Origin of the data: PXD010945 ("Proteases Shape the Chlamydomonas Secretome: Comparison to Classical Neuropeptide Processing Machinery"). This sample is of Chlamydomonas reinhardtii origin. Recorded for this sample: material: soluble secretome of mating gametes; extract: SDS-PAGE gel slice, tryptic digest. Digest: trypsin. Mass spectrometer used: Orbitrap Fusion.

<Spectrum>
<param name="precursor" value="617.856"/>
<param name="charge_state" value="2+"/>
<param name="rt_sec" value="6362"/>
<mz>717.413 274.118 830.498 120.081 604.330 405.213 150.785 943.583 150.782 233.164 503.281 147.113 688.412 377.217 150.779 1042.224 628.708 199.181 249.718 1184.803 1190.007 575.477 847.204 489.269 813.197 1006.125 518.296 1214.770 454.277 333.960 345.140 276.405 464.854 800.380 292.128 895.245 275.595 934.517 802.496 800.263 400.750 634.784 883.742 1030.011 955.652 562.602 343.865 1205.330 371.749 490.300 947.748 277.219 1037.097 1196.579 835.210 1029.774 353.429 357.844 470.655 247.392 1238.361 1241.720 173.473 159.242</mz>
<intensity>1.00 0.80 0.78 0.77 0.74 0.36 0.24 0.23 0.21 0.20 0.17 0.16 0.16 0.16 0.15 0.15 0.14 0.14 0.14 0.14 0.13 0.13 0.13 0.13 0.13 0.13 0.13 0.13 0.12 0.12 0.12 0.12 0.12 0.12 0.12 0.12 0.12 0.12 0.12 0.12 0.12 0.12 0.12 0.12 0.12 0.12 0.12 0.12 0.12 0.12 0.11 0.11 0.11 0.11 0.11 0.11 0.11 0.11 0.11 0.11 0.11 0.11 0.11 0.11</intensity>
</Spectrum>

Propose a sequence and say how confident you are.
GSFLLLTQDLK
Match confidence: near certain, 99%

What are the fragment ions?
717.413  y6
274.118  b3-H2O
830.498  y7
120.081  immonium F
604.330  y5
405.213  b4
943.583  y8
503.281  y4
147.113  y1
377.217  a4
518.296  b5
345.140  internal-TQD
292.128  b3
490.300  a5

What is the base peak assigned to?
At m/z 717.413: y6, corresponding to the last 6 residues (LTQDLK), charge 1+.

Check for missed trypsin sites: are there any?
Missed sites: 0.

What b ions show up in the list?
b3, b4 and b5.